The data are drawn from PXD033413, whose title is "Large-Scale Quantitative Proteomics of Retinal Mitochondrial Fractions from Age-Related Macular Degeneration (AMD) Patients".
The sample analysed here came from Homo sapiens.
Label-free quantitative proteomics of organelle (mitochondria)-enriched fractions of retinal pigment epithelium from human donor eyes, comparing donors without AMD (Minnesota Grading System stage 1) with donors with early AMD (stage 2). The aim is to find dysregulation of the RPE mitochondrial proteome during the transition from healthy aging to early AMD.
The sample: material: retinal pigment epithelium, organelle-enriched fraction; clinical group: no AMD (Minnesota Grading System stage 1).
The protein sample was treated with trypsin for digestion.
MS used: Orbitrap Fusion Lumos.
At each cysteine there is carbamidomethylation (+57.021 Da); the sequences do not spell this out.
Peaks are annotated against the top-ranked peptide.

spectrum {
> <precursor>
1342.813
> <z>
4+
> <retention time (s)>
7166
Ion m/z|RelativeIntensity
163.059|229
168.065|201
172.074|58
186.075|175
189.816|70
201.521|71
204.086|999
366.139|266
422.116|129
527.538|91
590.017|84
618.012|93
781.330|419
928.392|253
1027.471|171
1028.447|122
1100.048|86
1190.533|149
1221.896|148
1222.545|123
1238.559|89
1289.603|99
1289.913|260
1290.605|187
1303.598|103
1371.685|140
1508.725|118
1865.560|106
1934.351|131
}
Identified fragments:
781.330: y6
928.392: y7
1027.471: y8
1190.533: y9
1303.598: y10
1100.048: y18^2+
1371.685: y23^2+
422.116: b3
168.065: ox HexNAc-2H2O
186.075: ox HexNAc-H2O
204.086: ox HexNAc
366.139: ox HexHexNAc
1221.896: Y0^3+
1289.603: Y1^3+
Peptide: CNM[Oxidation]IN[Glycan:HexNAc2Hex8]GTDGDSFHPLITKDEVLYVFPSDFCR selected as M+2 - high
PTMs: oxidation on M3 and an N-glycan of composition HexNAc2Hex8 on N5 | Chemical formula: C224H345N43O102S3 | Matched intensity: 65% | Residues the ladder does not order: C1-M3, I4-D8, G9-H13, P14-V21, P26-R31